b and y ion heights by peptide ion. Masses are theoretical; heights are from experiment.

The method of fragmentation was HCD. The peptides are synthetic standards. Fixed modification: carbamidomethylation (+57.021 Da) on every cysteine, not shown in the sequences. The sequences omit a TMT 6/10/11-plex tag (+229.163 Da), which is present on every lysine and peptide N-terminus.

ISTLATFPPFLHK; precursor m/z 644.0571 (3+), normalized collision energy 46
513.335 1000 (y2)
376.276 960 (y1)
531.334 820 (b3)
644.418 780 (b4)
715.455 700 (b5)
257.171 400 (y2^2)
343.254 370 (b1)
626.419 370 (y3)
430.286 330 (b2)
816.503 250 (b6)
870.540 160 (y5)
773.487 150 (y4)
313.713 130 (y3^2)
435.774 110 (y5^2)
484.300 80 (y6^2)
387.247 60 (y4^2)
967.593 40 (y6)
963.571 30 (b7)

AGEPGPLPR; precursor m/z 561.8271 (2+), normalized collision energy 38
487.271 1000 (b3)
636.383 950 (y6)
641.346 450 (b5)
851.482 250 (b7)
272.172 230 (y2)
175.119 200 (y1)
301.207 190 (b1)
358.229 130 (b2)
822.447 130 (y8)
482.309 50 (y4)
539.330 40 (y5)
584.324 40 (b4)
738.398 40 (b6)
765.425 20 (y7)

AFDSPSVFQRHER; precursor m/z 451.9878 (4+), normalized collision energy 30
529.778 1000 (y8^2)
563.303 990 (b3)
578.305 980 (y9^2)
448.276 360 (b2)
650.335 360 (b4)
385.872 340 (y9^3)
175.119 260 (y1)
486.262 260 (y7^2)
436.728 230 (y6^2)
301.207 220 (b1)
621.821 120 (y10^2)
441.220 60 (y3)
363.194 30 (y5^2)
304.162 20 (y2)

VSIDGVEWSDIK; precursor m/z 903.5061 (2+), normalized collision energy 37
489.360 1000 (y2)
644.382 860 (b4)
376.276 560 (y1)
329.239 450 (b1)
416.271 410 (b2)
1162.631 400 (y8)
1317.652 350 (b10)
929.514 340 (b7)
691.419 250 (y4)
877.498 250 (y5)
800.472 240 (b6)
701.403 220 (b5)
1006.541 210 (y6)
604.387 170 (y3)
1477.774 170 (y11)
529.355 150 (b3)
1277.657 140 (y9)
1115.593 90 (b8)
1202.625 50 (b9)
1430.736 50 (b11)
1105.609 40 (y7)
1390.742 40 (y10)

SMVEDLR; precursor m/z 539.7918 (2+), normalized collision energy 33
288.203 1000 (y2)
791.381 350 (b5)
175.119 80 (y1)
547.311 40 (b3)
448.243 30 (b2)
676.354 30 (b4)
317.202 20 (b1)
403.230 20 (y3)
904.465 10 (b6)

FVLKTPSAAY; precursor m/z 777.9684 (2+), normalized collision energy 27
687.431 1000 (b9^2)
651.913 390 (b8^2)
524.352 250 (b5^2)
616.394 200 (b7^2)
377.239 160 (b1)
1178.698 160 (y9)
476.307 140 (b2)
508.240 140 (y5)
1079.630 140 (y8)
966.546 130 (y7)
589.391 100 (b3)
1047.697 90 (b5)
609.288 80 (y6)
946.649 60 (b4)

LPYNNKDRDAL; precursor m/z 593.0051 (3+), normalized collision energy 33
343.254 1000 (b1)
717.881 1000 (y10^2)
474.267 500 (y4)
652.374 500 (b7^2)

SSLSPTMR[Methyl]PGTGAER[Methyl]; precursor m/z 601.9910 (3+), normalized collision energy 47
189.135 1000 (y1)
701.358 820 (y7)
604.350 700 (b4)
517.318 470 (b3)
404.234 390 (b2)
317.202 220 (b1)
802.451 170 (b6)
446.236 120 (y4)
547.283 70 (y5)
600.811 50 (y11^2)
708.379 50 (b12^2)
644.327 40 (y12^2)
933.491 40 (b7)
318.177 30 (y2)
351.182 30 (y7^2)
389.214 20 (y3)
501.761 20 (y9^2)
552.308 20 (b8^2)
743.898 20 (b13^2)
744.385 20 (y14^2)
808.419 20 (b14^2)

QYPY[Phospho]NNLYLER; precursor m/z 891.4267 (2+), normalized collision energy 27
521.292 1000 (b2)
358.229 760 (b1)
1261.561 580 (y9)
175.119 330 (y1)
1424.625 280 (y10)
417.246 90 (y3)
580.309 90 (y4)
1607.734 90 (b10)
304.162 70 (y2)
1202.544 70 (b7)
1365.608 70 (b8)
693.393 60 (y5)
712.816 50 (y10^2)
807.436 40 (y6)
1089.460 40 (b6)
1478.692 40 (b9)
631.284 30 (y9^2)

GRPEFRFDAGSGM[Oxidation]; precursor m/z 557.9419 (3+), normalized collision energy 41
166.053 1000 (y1)
222.150 815 (b2^2)
617.830 556 (b8^2)
335.198 519 (b4^2)
223.075 407 (y2)
681.859 222 (b10^2)
443.293 185 (b2)
653.349 185 (b9^2)
753.886 185 (b12^2)
486.782 148 (b6^2)
560.317 148 (b7^2)
725.375 148 (b11^2)
287.192 111 (b1)
408.732 111 (b5^2)
310.107 74 (y3)
669.388 74 (b4)

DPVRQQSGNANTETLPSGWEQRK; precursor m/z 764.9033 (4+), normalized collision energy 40
345.197 1000 (b1)
608.835 360 (y8^2)
376.276 250 (y1)
330.721 220 (y3^2)
606.320 220 (b9^2)
698.860 220 (b11^2)
1216.664 180 (y8)
541.318 140 (b3)
641.839 140 (b10^2)
813.905 130 (b13^2)
349.213 90 (b4^2)
864.429 90 (b14^2)
904.805 90 (y22^3)
442.250 80 (b2)
665.377 80 (y9^2)
715.901 80 (y10^2)
749.384 70 (b12^2)
592.314 60 (y13^3)
660.435 50 (y3)
477.272 40 (b6^2)
516.793 40 (y6^2)
549.299 40 (b8^2)
780.423 40 (y11^2)
1052.535 40 (y17^2)
413.243 30 (b5^2)
520.788 30 (b7^2)
560.309 30 (y7^2)
830.946 30 (y12^2)
920.971 30 (b15^2)
1119.611 30 (y7)
697.419 20 (b4)
839.432 20 (y20^3)
887.968 20 (y13^2)
1032.579 20 (y6)
1041.524 20 (b18^2)
1430.795 20 (y10)
266.692 10 (y2^2)
395.243 10 (y4^2)
532.377 10 (y2)
789.478 10 (y4)
923.486 10 (y14^2)
1211.633 10 (b9)
1329.748 10 (y9)

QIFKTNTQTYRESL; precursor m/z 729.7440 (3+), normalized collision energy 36
710.422 1000 (b8^2)
538.847 625 (b5^2)
595.869 625 (b6^2)
760.945 625 (b9^2)
646.392 500 (b7^2)
132.102 250 (y1)
219.134 250 (y2)
667.341 250 (y5)
768.389 250 (y6)
842.477 250 (b10^2)
896.447 250 (y7)
997.495 250 (y8)
1111.538 250 (y9)
504.278 125 (y4)

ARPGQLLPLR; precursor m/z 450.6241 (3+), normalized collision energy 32
483.308 1000 (b7^2)
175.119 540 (y1)
385.256 420 (y3)
588.377 420 (b9^2)
426.766 400 (b6^2)
531.835 400 (b8^2)
498.340 240 (y4)
611.424 190 (y5)
370.224 130 (b5^2)
229.158 110 (b2^2)
893.557 110 (y8)
306.195 70 (b4^2)
965.609 70 (b7)
193.132 40 (y3^2)
447.282 40 (y8^2)
739.482 40 (y6)
796.504 40 (y7)
852.525 30 (b6)
301.207 20 (b1)
457.308 20 (b2)
249.674 10 (y4^2)
288.203 10 (y2)
525.333 10 (y9^2)